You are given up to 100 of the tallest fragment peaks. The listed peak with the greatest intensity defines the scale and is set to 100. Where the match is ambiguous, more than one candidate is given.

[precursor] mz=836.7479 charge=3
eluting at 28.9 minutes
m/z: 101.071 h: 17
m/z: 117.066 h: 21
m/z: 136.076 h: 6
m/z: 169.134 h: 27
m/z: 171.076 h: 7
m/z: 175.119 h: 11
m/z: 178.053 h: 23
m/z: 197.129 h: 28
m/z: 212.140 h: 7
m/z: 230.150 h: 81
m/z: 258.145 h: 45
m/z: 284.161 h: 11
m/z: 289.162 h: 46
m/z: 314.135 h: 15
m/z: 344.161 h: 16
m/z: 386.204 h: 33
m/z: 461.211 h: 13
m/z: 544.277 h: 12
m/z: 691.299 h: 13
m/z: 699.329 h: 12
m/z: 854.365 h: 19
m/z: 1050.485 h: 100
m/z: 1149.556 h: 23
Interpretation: [Carbamidomethyl]-SLQPDTPYTVTVVPVYTEGDGGR [35%]
Measured neutral mass: 2507.222 Da
Peak assignments:
y10: 1050.485
a2: 230.150
y3: 289.162
b2: 258.145
b3: 386.204
internal VP: 197.129
internal VP-CO: 169.134
y11: 1149.556
a1: 117.066
y8: 854.365
Q immonium: 101.071
internal PDT: 314.135
y5: 461.211
y7: 691.299
b6: 699.329
y1: 175.119
Y immonium: 136.076

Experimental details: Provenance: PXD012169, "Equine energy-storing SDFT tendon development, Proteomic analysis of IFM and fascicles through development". Organism: Equus caballus. Experimental condition: material: superficial digital flexor tendon fascicles; time: 0 days (not weight-bearing). Protease: trypsin. Which instrument? Q Exactive.